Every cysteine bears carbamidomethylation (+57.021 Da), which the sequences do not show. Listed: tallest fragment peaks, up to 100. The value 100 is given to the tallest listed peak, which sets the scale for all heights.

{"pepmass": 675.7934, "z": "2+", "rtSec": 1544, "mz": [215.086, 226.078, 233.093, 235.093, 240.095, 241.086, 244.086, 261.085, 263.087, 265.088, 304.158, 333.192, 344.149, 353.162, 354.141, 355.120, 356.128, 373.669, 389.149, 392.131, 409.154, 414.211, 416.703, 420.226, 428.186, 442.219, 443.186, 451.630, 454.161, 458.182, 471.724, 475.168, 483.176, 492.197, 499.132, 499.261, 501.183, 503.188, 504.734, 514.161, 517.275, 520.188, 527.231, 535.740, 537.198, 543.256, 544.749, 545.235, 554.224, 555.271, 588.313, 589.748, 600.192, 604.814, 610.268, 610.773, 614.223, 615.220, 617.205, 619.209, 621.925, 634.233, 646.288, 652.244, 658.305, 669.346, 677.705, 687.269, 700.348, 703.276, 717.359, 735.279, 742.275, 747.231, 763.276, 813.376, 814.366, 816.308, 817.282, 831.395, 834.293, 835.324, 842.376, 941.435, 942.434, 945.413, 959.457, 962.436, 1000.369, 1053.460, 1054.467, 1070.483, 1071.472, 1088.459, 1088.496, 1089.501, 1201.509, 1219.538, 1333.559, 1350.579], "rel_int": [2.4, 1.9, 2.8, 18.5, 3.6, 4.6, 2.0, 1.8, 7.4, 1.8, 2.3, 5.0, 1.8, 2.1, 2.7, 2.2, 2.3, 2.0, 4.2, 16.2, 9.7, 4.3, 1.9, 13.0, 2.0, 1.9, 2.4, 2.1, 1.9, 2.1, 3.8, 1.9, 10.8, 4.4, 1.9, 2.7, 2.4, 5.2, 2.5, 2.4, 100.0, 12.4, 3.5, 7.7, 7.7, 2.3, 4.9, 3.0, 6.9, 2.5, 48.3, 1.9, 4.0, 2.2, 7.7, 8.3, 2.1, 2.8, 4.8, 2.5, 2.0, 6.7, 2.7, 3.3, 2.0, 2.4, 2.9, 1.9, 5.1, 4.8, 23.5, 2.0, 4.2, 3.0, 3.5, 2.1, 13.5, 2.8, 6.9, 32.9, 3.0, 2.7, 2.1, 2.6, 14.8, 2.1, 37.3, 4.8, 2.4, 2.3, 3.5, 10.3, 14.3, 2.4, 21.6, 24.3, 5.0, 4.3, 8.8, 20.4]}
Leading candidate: MMEQNEAPSWK
Certainty: 0.99
Modified residues: none
Formula: C57H87N15O19S2
Calculated mass: 1349.5744 Da
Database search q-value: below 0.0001
Source protein: ABC2-family membrane transporter (CCNA_01334, A0A0H3C7U3)
Location: 207-217
Protein's organism: Caulobacter vibrioides
Measured neutral mass: 1349.572 Da
Residues whose order the peaks leave open: W10-K11
Interpreted peaks: 333.192 = y2 +WK; 420.226 = y3 +S; 517.275 = y4 +P; 588.313 = y5 +A; 717.359 = y6 +E; 831.395 = y7 +N; 959.457 = y8 +Q; 1088.496 = y9 +E; 544.749 = y9^2+; 1219.538 = y10 +M; 610.268 = y10^2+; 263.087 = b2 +MM; 392.131 = b3 +E; 520.188 = b4 +Q; 634.233 = b5 +N; 763.276 = b6 +E; 499.261 = y4-H2O; 814.366 = y7-NH3; 941.435 = y8-H2O; 942.434 = y8-NH3; 471.724 = y8-NH3^2+; 1070.483 = y9-H2O; 1071.472 = y9-NH3; 535.740 = y9-H2O^2+; 617.205 = b5-NH3; 816.308 = b7-H2O; 817.282 = b7-NH3; 235.093 = a2; 735.279 = a6; 1350.579 = prec; 389.149 = internal-MEQ; 443.186 = internal-QNEA; 503.188 = internal-MEQN; 610.773 = y10^2+ isotope; 1089.501 = y9 isotope

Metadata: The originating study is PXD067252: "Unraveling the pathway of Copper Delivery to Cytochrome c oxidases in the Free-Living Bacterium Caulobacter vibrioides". The sample is from Caulobacter vibrioides NA1000. Sample details: strain: NA1000; material: whole cells. For digestion, trypsin was used. Which instrument? timsTOF Pro.